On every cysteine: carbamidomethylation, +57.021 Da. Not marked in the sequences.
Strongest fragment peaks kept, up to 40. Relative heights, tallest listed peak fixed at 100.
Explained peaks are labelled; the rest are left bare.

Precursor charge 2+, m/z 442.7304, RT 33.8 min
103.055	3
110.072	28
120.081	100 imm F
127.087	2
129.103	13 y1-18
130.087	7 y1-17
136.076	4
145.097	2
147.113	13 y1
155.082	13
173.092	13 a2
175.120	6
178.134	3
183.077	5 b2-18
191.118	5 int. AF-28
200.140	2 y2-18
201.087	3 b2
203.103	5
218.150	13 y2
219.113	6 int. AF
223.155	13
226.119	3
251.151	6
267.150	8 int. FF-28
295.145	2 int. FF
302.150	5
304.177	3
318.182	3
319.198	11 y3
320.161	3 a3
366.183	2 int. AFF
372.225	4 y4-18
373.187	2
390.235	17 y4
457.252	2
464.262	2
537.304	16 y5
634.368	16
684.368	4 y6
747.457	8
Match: EAFFATAK (prob. 99%)
Chemical formula: C42H61N9O12 | Theoretical neutral mass: 883.4440 Da | Explained intensity: 66% | Backbone bonds with an ion: 6 of 7 | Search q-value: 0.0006 | Protein match: Cytidylate kinase (cmk, S6A0W4) | Residues: 422-429 | Observed mass: 883.446 Da | Residues the ladder does not order: E1-A2

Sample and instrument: Recorded for this sample: organism: Treponema pedis; material: cell pellet. Protease for the digest: trypsin. Run on Q Exactive.